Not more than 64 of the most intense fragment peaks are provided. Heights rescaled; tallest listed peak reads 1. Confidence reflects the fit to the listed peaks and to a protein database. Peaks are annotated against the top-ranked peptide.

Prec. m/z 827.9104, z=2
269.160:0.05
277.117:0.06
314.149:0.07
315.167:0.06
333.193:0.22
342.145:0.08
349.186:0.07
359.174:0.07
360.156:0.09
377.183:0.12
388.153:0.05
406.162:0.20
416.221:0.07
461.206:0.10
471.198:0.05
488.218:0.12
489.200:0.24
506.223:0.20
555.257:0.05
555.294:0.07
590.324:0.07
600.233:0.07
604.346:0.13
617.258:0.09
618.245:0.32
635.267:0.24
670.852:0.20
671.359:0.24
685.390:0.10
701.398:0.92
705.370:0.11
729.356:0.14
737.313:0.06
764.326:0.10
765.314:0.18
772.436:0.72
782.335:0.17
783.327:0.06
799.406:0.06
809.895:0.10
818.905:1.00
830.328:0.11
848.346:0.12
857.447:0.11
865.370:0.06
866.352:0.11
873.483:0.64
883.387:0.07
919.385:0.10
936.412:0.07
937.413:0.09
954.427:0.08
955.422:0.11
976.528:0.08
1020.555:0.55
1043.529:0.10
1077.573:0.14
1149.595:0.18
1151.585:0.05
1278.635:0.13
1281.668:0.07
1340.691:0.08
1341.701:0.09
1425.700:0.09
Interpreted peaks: 333.193 -> y2 +WK | 604.346 -> y5 +TGI | 701.398 -> y6 +P | 772.436 -> y7 +A | 873.483 -> y8 +T | 1020.555 -> y9 +F | 1149.595 -> y10 +E | 1278.635 -> y11 +E | 1425.700 -> y12 +F | 377.183 -> b3 +QTF | 506.223 -> b4 +E | 635.267 -> b5 +E | 782.335 -> b6 +F | 883.387 -> b7 +T | 954.427 -> b8 +A | 359.174 -> b3-18 | 360.156 -> b3-17 | 488.218 -> b4-18 | 489.200 -> b4-17 | 617.258 -> b5-18 | 618.245 -> b5-17 | 764.326 -> b6-18 | 765.314 -> b6-17 | 865.370 -> b7-18 | 866.352 -> b7-17 | 936.412 -> b8-18 | 349.186 -> a3 | 818.905 -> precursor-18^2 | 277.117 -> int FE | 388.153 -> int FEE-18 | 406.162 -> int FEE | 555.294 -> int PTGIW
Putative peptide: QTFEEFTAPTGIWK
Certainty: confident, 99%
Modified residues: none
Elemental formula: C78H111N17O23
Mass error: +1.4 ppm
Bonds covered: 9 of 13
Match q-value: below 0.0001
Neutral mass: 1653.806 Da
Order not shown by the fragments: Q1-T2, T10-I12, W13-K14

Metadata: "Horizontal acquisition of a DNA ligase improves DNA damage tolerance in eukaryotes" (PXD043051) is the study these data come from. Organism of origin: Adineta vaga. Experimental condition: material: whole animal soluble protein extract. Enzymatic digestion was performed using trypsin. Recorded on timsTOF Pro.